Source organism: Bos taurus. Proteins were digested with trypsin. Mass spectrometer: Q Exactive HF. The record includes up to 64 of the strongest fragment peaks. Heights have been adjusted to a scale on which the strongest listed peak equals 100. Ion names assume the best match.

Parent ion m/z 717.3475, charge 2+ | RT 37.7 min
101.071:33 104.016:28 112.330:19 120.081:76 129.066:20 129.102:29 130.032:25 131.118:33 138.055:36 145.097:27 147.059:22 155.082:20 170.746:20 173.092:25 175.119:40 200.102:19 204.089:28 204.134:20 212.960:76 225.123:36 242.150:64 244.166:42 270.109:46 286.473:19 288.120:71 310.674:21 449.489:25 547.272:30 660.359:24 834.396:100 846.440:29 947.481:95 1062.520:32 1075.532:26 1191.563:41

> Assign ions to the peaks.
m/z 834.396: y7
m/z 947.481: y8
m/z 288.120: b3
m/z 270.109: b3-18
m/z 244.166: y2
m/z 101.071: imm. Q
m/z 547.272: y5
m/z 129.102: y1-18
m/z 145.097: a2
m/z 1075.532: y9
m/z 173.092: b2
m/z 660.359: y6
m/z 155.082: b2-18

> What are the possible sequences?
1) ATDAQLC(+71.04)LESSPK	confident